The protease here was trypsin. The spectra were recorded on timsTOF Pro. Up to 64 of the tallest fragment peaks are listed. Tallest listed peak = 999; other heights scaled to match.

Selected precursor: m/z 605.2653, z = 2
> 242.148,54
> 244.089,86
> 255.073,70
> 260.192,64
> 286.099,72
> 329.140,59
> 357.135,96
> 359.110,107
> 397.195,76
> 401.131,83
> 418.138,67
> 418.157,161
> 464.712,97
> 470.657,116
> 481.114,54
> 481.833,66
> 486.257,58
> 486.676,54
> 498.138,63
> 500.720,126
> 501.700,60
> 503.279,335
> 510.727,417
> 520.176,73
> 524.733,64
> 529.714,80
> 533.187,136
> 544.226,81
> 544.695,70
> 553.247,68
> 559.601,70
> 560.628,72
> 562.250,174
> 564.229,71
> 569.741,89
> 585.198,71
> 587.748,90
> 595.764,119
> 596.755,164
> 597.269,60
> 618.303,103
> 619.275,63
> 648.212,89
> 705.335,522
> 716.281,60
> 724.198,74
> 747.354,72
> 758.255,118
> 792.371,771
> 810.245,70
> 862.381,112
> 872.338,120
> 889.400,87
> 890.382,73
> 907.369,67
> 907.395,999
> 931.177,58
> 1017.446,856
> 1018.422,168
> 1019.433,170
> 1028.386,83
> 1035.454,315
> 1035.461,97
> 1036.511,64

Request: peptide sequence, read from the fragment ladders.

The precursor at m/z 605.2653 with charge 2+ has a neutral mass of 1208.516 Da.

Here is the y series, read from the C-terminus and starting from water plus a proton (19.018):
y2 260.192: +241.174 = a mass that would fit K + L/I
y4 503.279: +243.087 = a mass that would fit D + Q, or E + N, or G + W
y5 618.303: +115.024 = D
y6 705.335: +87.032 = S
y7 792.371: +87.036 = S
y8 907.395: +115.024 = D
y9 1035.461: +128.066 = Q
Spacing between the final y ion and MH+: 174.06 = a mass that would fit S + S

Result: {174.06}QDSSD{243.087}{241.174}, incomplete where a mass is shown.

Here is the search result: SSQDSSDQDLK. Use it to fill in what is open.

174.06 Da is SS, whose residues add up to 174.064.
243.087 Da is QD, whose residues add up to 243.086.
241.174 Da is LK, whose residues add up to 241.179.
Calculated mass 1208.516 Da; observed 1208.516 Da.

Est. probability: 99%
Marked peaks: 244.089 [int(QD)] | 260.192 [y2] | 286.099 [b3-NH3] | 401.131 [b4-NH3] | 418.157 [b4] | 486.257 [y4-NH3] | 503.279 [y4] | 596.755 [precursor-NH3^2] | 618.303 [y5] | 705.335 [y6] | 792.371 [y7] | 889.400 [y8-H2O] | 890.382 [y8-NH3] | 907.395 [y8] | 1017.446 [y9-H2O] | 1018.422 [y9-NH3] | 1019.433 [y9-NH3 M+1] | 1035.461 [y9]